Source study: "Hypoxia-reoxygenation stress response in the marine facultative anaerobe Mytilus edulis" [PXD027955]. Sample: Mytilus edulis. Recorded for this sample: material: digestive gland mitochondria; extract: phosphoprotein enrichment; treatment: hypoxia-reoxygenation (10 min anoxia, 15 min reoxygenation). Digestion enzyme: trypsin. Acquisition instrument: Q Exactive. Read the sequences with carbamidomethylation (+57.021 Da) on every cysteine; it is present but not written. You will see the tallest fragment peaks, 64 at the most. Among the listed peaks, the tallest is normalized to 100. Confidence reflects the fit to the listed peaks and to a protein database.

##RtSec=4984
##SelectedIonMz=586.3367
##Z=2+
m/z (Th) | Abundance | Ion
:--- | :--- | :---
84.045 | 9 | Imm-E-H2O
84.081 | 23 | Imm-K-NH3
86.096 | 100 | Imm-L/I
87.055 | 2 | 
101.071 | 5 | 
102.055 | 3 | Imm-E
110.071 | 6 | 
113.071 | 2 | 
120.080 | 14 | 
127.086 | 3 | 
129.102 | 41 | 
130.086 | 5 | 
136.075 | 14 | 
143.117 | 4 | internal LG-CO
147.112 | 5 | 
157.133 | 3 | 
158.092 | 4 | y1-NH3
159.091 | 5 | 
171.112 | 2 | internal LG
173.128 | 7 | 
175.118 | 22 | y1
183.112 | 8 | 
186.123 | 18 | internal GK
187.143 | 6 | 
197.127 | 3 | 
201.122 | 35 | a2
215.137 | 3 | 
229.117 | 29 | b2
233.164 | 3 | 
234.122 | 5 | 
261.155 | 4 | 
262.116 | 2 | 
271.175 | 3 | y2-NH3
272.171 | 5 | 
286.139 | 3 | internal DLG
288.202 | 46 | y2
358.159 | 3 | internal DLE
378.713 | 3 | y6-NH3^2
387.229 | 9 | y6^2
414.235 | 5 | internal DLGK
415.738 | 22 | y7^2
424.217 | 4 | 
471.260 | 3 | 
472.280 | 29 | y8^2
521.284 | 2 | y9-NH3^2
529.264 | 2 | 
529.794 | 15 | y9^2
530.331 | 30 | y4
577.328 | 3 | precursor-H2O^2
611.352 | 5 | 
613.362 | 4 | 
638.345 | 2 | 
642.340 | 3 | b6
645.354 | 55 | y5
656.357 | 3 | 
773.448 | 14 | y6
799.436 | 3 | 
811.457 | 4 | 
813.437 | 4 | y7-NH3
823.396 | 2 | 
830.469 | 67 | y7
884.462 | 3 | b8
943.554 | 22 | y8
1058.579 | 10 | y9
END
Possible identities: {"LDLGKDLEIR": 0.99}
Calculated mass: 1170.6608 Da | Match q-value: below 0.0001 | Source protein: HSP90A (MEDL_57432, A0A8S3UNI6) | Protein's organism: Mytilus edulis